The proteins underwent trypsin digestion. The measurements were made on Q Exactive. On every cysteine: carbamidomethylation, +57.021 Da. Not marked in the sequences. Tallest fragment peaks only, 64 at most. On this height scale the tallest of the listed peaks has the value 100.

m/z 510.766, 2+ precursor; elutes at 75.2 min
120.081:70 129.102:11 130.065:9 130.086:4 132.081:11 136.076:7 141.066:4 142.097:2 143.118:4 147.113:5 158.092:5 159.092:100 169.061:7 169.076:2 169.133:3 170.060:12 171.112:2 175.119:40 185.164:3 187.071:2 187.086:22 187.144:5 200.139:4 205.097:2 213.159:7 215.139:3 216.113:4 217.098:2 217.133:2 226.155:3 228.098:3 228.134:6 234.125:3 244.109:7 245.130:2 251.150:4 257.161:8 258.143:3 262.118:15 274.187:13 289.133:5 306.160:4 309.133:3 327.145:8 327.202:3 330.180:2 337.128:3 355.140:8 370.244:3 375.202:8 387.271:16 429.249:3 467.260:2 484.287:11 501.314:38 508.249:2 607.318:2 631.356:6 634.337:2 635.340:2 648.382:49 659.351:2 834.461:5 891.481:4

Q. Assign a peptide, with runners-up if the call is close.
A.
#1 EGWFNLVR | 0.99

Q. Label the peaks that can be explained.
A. immonium W (159.092) | immonium F (120.081) | y5 (648.382) | y1 (175.119) | y4 (501.314) | y3 (387.271) | internal FN (262.118) | y2 (274.187) | y4-17 (484.287) | b3-18 (355.140) | y2-17 (257.161) | internal FNL (375.202) | internal GW (244.109) | internal LV (213.159) | b2-18 (169.061) | y5-17 (631.356) | internal NL (228.134) | y1-17 (158.092) | y6 (834.461) | internal NL-28 (200.139) | internal GW-28 (216.113) | y7 (891.481) | internal FN-28 (234.125) | internal LV-28 (185.164) | y3-17 (370.244) | internal NLV (327.202) | b2 (187.071)

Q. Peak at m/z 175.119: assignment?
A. For m/z 175.119, the assignment is y1: the last residue (R), charge 1+.

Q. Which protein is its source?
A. DNA helicase RecQ (recQ, Q73QW7), residues 479 to 486.

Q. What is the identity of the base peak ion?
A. Peak at m/z 159.092, assigned immonium W: the immonium ion of tryptophan.

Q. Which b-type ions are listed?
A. b2.